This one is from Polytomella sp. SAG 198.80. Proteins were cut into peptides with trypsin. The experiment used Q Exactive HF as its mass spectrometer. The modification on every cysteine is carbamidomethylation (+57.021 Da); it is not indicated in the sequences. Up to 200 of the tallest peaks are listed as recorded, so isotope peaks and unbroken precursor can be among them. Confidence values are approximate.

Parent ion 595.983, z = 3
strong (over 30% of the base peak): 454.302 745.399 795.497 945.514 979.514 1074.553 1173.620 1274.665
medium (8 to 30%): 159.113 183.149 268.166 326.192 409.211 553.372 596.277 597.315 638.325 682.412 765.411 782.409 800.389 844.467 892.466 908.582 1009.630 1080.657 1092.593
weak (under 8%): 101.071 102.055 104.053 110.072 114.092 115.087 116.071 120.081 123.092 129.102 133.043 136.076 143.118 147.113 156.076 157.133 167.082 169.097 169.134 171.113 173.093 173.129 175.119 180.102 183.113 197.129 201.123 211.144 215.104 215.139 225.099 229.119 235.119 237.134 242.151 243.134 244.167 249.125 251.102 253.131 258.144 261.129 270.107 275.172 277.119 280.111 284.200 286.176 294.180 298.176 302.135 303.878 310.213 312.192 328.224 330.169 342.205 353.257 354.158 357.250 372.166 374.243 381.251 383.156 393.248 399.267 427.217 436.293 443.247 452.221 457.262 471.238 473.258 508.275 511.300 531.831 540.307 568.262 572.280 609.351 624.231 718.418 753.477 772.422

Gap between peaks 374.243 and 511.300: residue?
The distance between the peaks is 137.057, which fits the residue mass of histidine (H), 137.059.

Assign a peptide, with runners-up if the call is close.
- SVDPITVETVFSHVQK [99%]

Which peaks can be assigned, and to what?
147.113 is y1 | 275.172 is y2 | 374.243 is y3 | 511.300 is y4 | 745.399 is y6 | 844.467 is y7 | 945.514 is y8 | 473.258 is y8 2+ | 1074.553 is y9 | 1173.620 is y10 | 1274.665 is y11 | 302.135 is b3 | 129.102 is y1-H2O | 258.144 is y2-NH3 | 169.097 is b2-H2O | 159.113 is a2 | 294.180 is PIT-H2O internal | 312.192 is PIT internal | 330.169 is TVE internal | 354.158 is FSH-H2O internal | 372.166 is FSH internal | 427.217 is DPIT internal | 443.247 is ITVE internal | 452.221 is SHVQ internal | 471.238 is VFSH internal | 540.307 is PITVE internal | 101.071 is immonium Q | 102.055 is immonium E | 110.072 is immonium H | 120.081 is immonium F

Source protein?
pyruvate decarboxylase (PPAR00522_LOCUS7740, A0A7S0YE52, Polytomella parva), residues 372 to 387.